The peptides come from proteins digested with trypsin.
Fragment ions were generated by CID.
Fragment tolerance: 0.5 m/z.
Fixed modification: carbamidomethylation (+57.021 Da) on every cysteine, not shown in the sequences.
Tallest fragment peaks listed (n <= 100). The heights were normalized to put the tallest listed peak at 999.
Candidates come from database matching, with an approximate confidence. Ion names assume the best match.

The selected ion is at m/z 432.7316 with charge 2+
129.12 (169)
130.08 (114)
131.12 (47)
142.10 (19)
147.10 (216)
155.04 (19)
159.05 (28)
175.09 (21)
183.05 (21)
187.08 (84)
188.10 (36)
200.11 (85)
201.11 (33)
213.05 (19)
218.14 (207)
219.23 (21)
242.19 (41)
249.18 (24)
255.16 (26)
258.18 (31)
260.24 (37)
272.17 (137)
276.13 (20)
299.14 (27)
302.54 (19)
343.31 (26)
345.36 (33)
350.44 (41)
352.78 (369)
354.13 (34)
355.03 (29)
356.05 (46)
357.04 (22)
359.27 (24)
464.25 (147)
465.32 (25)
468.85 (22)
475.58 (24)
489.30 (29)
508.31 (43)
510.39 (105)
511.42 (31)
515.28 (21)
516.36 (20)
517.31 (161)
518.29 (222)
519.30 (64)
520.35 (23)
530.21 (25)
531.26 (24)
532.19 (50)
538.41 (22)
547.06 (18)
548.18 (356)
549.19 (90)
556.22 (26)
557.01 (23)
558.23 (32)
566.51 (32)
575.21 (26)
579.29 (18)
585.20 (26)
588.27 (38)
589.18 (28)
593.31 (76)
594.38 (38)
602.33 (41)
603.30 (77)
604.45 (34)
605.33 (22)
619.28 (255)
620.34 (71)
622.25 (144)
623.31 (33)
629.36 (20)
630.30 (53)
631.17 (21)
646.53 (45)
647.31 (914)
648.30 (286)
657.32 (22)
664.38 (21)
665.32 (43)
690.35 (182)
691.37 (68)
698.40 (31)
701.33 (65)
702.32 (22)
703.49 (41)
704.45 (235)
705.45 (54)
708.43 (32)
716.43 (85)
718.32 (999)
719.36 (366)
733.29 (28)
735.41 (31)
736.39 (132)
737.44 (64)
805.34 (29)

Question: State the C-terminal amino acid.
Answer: K, that is, lysine.

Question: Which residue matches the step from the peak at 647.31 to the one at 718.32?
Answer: Taking the difference yields 71.01, in agreement with alanine (A), residue mass 71.04.

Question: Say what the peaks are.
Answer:
129.12  a1+ or y1-H2O+
147.10  y1+
200.11  y2-H2O+
218.14  y2+
255.16  b2-NH3+
272.17  b2+
464.25  y4+
465.32  y4+ isotope
530.21  b4-H2O+
548.18  b4+
549.19  b4+ isotope
593.31  y5+
594.38  y5+ isotope
619.28  a5+
629.36  b5-H2O+
630.30  b5-NH3+
631.17  b5-NH3+ isotope
647.31  b5+
648.30  b5+ isotope
690.35  y6-H2O+ or a6+
701.33  b6-NH3+
702.32  b6-NH3+ isotope
708.43  y6+
718.32  b6+
719.36  b6+ isotope

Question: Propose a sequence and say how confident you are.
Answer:
- RDEFVAK - near certain, 99%

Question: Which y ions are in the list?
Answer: y1, y2, y4, y5 and y6.

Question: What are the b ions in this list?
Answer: b2, b4, b5 and b6.

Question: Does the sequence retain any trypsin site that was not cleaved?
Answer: Yes; the enzyme missed 1, after R1.